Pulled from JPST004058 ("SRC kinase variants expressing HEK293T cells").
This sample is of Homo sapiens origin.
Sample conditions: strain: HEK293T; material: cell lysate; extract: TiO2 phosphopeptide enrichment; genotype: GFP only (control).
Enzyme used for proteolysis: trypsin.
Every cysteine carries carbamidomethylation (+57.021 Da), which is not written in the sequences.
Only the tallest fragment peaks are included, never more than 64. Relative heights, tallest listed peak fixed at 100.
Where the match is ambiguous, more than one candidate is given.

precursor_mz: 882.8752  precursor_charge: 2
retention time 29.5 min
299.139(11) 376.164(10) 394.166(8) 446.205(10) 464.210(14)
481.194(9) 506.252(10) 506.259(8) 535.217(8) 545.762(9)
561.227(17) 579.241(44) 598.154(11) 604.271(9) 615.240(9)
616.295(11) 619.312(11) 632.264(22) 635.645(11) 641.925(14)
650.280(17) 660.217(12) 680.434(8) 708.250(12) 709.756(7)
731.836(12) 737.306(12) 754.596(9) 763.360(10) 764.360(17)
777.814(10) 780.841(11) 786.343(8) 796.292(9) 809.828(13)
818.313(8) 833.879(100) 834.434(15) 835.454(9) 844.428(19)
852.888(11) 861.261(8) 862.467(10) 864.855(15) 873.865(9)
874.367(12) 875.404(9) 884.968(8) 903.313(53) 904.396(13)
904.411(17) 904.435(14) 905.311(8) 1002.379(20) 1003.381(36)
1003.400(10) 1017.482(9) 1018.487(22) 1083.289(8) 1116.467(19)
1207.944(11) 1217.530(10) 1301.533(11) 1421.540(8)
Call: FGSTADALVS(+79.97)DDETTR
Conf.: 0.75
Not ruled out: FGSTADALVSDDET(+79.97)TR (0.15); FGSTADALVSDDETT(+79.97)R (0.10)
The peaks do not settle the modification site.
Protein's organism: Homo sapiens; Observed mass: 1763.736 Da
Labelled peaks for the first candidate: 833.88 parent-H3PO4++; 903.31 y7; 579.24 b6; 632.26 b7-H2O; 1002.38 y8; 844.43 b9-H2O; 561.23 b6-H2O; 650.28 b7; 464.21 b5; 904.40 y8-H3PO4; 737.31 y13++; 731.84 y14-H3PO4++; 874.37 parent-NH3++; 1301.53 y11; 446.21 b5-H2O; 763.36 b8; 873.87 parent-H2O++; 1017.48 y9-H3PO4; 506.26 y4